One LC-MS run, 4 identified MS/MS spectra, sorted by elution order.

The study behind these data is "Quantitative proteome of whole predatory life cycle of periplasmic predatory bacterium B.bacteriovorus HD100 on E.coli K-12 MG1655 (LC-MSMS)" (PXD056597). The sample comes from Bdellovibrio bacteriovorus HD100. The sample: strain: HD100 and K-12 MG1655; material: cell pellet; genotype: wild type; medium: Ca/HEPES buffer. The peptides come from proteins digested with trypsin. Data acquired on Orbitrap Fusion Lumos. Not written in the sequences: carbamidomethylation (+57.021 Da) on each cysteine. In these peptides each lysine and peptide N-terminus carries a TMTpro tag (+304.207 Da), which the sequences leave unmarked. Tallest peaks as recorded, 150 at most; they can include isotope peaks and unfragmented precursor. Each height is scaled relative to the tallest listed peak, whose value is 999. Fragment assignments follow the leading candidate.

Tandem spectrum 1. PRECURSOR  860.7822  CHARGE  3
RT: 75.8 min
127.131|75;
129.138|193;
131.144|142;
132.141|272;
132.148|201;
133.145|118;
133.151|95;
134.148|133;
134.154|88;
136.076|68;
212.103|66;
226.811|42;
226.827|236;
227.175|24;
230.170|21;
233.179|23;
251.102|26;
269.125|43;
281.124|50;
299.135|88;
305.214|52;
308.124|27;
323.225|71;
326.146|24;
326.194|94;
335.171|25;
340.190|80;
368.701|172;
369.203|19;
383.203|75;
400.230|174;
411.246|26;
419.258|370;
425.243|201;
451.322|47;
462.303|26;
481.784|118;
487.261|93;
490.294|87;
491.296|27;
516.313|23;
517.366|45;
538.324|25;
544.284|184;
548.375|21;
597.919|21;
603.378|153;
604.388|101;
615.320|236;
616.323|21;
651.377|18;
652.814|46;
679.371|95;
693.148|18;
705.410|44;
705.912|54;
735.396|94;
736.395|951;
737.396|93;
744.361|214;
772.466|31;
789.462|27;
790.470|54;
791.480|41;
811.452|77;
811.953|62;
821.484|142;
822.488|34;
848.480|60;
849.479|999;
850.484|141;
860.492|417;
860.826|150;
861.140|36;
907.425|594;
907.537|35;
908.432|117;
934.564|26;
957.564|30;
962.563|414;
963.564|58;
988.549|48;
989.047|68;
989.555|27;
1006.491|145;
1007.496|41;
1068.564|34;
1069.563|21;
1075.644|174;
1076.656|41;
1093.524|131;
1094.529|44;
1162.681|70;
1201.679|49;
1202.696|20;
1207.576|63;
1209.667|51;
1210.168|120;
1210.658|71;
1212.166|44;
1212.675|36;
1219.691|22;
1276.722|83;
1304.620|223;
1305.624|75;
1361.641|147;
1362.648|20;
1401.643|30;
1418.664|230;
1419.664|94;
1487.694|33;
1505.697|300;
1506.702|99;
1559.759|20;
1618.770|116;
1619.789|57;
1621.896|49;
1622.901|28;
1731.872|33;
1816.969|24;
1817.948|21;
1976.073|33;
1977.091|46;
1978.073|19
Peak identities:
400.230  y3
487.261  y4
544.284  y5
615.320  y6
744.361  y7
907.425  y8
1006.491  y9
1093.524  y10
1207.576  y11
1304.620  y12
652.814  y12 2+
1361.641  y13
1418.664  y14
1505.697  y15
1618.770  y16
1731.872  y17
419.258  b1
516.313  b2
679.371  b3
736.395  b4
849.479  b5
962.563  b6
1075.644  b7
1162.681  b8
1219.691  b9
1276.722  b10
383.203  y3-NH3
1401.643  y14-NH3
1487.694  y15-H2O
1201.679  b9-H2O
651.377  a3
821.484  a5
934.564  a6
212.103  int PN
227.175  int II
269.125  int GPN
281.124  int PNS-H2O
299.135  int PNS
326.146  int GGPN
136.076  Y immonium
305.214  whole tag
127.131  reporter ion
129.138  reporter ion
131.144  reporter ion
132.141  reporter ion
132.148  reporter ion
133.145  reporter ion
133.151  reporter ion
134.148  reporter ion
134.154  reporter ion
616.323  y6 13C
737.396  b4 13C
822.488  a5 13C
850.484  b5 13C
908.432  y8 13C
963.564  b6 13C
1007.496  y9 13C
1076.656  b7 13C
1094.529  y10 13C
1305.624  y12 13C
1362.648  y13 13C
1419.664  y14 13C
1506.702  y15 13C
Interpretation: NPYGIILSGGPNSVYEAGSPQR (prob. 99%)
Chemical formula: C108[13C]7H179N29[15N]2O36; Protein: GMP synthase [glutamine-hydrolyzing] (guaA, Q6MLD2); Species: Bdellovibrio bacteriovorus; Observed mass: 2579.325 Da

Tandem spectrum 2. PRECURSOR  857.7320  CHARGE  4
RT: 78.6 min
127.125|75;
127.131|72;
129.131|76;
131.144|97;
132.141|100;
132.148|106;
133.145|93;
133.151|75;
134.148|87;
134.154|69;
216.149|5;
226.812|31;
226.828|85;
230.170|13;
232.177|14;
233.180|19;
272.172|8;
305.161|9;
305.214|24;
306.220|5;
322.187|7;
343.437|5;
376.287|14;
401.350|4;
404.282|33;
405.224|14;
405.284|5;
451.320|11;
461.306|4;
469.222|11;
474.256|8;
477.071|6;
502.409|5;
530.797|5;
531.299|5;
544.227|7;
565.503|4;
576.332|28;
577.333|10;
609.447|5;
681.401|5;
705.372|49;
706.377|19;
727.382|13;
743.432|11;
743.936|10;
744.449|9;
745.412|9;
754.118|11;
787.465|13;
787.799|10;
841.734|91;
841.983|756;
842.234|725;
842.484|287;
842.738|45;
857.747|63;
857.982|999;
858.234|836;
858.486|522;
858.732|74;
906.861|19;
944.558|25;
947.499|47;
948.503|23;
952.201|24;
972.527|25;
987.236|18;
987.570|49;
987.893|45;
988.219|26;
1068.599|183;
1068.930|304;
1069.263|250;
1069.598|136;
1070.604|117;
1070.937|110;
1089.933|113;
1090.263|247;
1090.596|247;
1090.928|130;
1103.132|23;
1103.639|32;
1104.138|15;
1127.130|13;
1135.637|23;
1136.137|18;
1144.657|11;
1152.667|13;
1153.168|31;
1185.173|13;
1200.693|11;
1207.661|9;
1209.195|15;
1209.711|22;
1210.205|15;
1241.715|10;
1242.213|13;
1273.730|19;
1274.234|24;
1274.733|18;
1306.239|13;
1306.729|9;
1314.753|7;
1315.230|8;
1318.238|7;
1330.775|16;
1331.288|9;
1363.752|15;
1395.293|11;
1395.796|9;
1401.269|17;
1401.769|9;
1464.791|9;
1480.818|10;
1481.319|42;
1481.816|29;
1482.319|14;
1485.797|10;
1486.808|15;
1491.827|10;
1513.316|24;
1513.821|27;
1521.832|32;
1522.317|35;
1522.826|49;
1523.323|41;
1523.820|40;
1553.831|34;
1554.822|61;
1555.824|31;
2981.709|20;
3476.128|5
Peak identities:
322.187  y2
469.222  y3
404.282  b1
461.306  b2
576.332  b3
705.372  b4
947.499  b6
1330.775  b19 2+
987.236  b22 3+
305.161  y2-NH3
405.224  y3-CH4SO
376.287  a1
841.734  prec-CH4SO 4+
305.214  whole tag
127.125  reporter ion
127.131  reporter ion
129.131  reporter ion
131.144  reporter ion
132.141  reporter ion
132.148  reporter ion
133.145  reporter ion
133.151  reporter ion
134.148  reporter ion
134.154  reporter ion
306.220  whole tag 13C
405.284  b1 13C
577.333  b3 13C
706.377  b4 13C
948.503  b6 13C
987.570  b22 3+ 13C
1331.288  b19 2+ 13C
Interpretation: VGDEIEIIGIRPTQKTTVTGIEM(ox)FR (prob. 90%)
Chemical formula: C139[13C]14H257N35[15N]4O46S; Protein: Elongation factor Tu (tuf, A0A150WGC6); Species: Bdellovibrio bacteriovorus; Observed mass: 3426.899 Da

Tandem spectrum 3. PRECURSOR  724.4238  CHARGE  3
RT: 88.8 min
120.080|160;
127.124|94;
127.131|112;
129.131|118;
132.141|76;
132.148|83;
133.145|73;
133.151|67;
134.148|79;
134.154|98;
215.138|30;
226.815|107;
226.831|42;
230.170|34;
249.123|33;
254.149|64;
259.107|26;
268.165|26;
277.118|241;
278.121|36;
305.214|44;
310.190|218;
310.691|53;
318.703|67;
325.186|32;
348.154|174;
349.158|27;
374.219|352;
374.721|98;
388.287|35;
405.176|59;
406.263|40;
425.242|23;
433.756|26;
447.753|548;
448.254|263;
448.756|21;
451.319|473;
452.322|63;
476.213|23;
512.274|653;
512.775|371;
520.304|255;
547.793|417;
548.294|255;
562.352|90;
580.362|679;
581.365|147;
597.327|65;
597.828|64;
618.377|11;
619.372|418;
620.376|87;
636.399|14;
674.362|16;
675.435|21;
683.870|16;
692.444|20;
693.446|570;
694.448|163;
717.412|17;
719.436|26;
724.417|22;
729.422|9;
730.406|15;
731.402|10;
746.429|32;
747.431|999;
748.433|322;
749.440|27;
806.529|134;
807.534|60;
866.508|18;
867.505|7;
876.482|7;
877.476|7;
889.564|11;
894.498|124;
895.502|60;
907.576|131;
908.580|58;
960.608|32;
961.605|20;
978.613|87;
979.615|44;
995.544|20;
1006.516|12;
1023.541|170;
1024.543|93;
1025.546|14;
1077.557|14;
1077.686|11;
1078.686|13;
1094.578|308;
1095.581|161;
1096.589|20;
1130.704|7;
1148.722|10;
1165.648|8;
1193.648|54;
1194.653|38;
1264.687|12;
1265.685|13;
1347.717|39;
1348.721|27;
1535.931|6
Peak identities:
451.319  y1
580.362  y2
693.446  y3
806.529  y4
907.576  y5
978.613  y6
1077.686  y7
1148.722  y8
406.263  b1
520.304  b2
619.372  b3
747.431  b4
894.498  b5
1023.541  b6
1094.578  b7
1193.648  b8
1264.687  b9
562.352  y2-H2O
675.435  y3-H2O
889.564  y5-H2O
960.608  y6-H2O
1130.704  y8-H2O
729.422  b4-H2O
730.406  b4-NH3
876.482  b5-H2O
877.476  b5-NH3
1006.516  b6-NH3
1077.557  b7-NH3
1347.717  b10-H2O
719.436  a4
866.508  a5
995.544  a6
1165.648  a8
215.138  int TL
249.123  int FE-CO
259.107  int FE-H2O
277.118  int FE
348.154  int FEA
405.176  int QFE
476.213  int QFEA
120.080  F immonium
305.214  whole tag
127.124  reporter ion
127.131  reporter ion
129.131  reporter ion
132.141  reporter ion
132.148  reporter ion
133.145  reporter ion
133.151  reporter ion
134.148  reporter ion
134.154  reporter ion
278.121  int FE 13C
349.158  int FEA 13C
452.322  y1 13C
581.365  y2 13C
620.376  b3 13C
694.448  y3 13C
731.402  b4-NH3 13C
748.433  b4 13C
749.440  b4 13C2
807.534  y4 13C
867.505  a5 13C
895.502  b5 13C
908.580  y5 13C
961.605  y6-H2O 13C
979.615  y6 13C
1024.543  b6 13C
1025.546  b6 13C2
1078.686  y7 13C
1095.581  b7 13C
1096.589  b7 13C2
1194.653  b8 13C
1265.685  b9 13C
1348.721  b10-H2O 13C
Interpretation: TNVQFEAVATLLEK (prob. 99%)
Chemical formula: C86[13C]14H165N19[15N]4O29; Protein: Lipoprotein (Bd3070, Q6MIS8); Species: Bdellovibrio bacteriovorus; Observed mass: 2170.250 Da

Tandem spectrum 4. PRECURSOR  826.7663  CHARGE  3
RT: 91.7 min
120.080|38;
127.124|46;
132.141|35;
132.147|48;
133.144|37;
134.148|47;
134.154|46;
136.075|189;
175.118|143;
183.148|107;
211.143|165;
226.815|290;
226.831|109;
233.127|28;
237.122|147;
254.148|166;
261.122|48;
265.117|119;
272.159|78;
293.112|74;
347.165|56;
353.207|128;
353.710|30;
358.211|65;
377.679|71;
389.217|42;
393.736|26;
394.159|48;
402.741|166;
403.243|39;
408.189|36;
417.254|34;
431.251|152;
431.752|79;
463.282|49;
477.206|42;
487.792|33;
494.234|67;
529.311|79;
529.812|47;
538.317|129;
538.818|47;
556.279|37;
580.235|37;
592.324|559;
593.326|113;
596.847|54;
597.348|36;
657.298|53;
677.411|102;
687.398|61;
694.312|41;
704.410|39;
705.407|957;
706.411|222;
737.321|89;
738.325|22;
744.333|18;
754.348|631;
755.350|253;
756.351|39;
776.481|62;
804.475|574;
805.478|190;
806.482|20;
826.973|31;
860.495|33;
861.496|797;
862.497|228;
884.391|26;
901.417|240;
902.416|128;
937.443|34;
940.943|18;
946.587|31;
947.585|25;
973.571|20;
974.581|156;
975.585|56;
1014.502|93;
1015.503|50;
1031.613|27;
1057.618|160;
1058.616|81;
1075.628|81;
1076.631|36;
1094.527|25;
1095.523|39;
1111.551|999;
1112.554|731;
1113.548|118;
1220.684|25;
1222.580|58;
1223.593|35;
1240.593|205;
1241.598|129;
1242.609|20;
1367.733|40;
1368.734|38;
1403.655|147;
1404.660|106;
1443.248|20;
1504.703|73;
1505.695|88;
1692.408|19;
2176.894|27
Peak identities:
175.118  y1
347.165  y3
494.234  y4
657.298  y5
754.348  y6
377.679  y6 2+
901.417  y7
1014.502  y8
1111.551  y9
556.279  y9 2+
1240.593  y10
1403.655  y11
1504.703  y12
463.282  b2
592.324  b3
705.407  b4
804.475  b5
861.496  b6
974.581  b7
1075.628  b8
1367.733  b10
477.206  y4-NH3
737.321  y6-NH3
884.391  y7-NH3
1094.527  y9-NH3
1222.580  y10-H2O
687.398  b4-H2O
1057.618  b8-H2O
1220.684  b9-H2O
677.411  a4
776.481  a5
946.587  a7
183.148  int PL-CO
211.143  int PL
233.127  int PY-CO
237.122  int TY-CO
254.148  int GLT-H2O
261.122  int PY
265.117  int TY
272.159  int GLT
293.112  int YE
358.211  int PLF
394.159  int TYE
408.189  int FPY
580.235  int PYFGD
120.080  F immonium
136.075  Y immonium
127.124  reporter ion
132.141  reporter ion
132.147  reporter ion
133.144  reporter ion
134.148  reporter ion
134.154  reporter ion
593.326  b3 13C
706.411  b4 13C
738.325  y6-NH3 13C
755.350  y6 13C
756.351  y6 13C2
805.478  b5 13C
806.482  b5 13C2
862.497  b6 13C
902.416  y7 13C
947.585  a7 13C
975.585  b7 13C
1015.503  y8 13C
1058.616  b8-H2O 13C
1076.631  b8 13C
1112.554  y9 13C
1113.548  y9 13C2
1223.593  y10-H2O 13C
1241.598  y10 13C
1242.609  y10 13C2
1368.734  b10 13C
1404.660  y11 13C
1505.695  y12 13C
Interpretation: GTELVGLTYEPLFPYFGDR (prob. 99%)
Chemical formula: C111[13C]7H173N23[15N]2O33; Protein: Isoleucine--tRNA ligase (ileS, Q6MKX0); Species: Bdellovibrio bacteriovorus; Observed mass: 2477.277 Da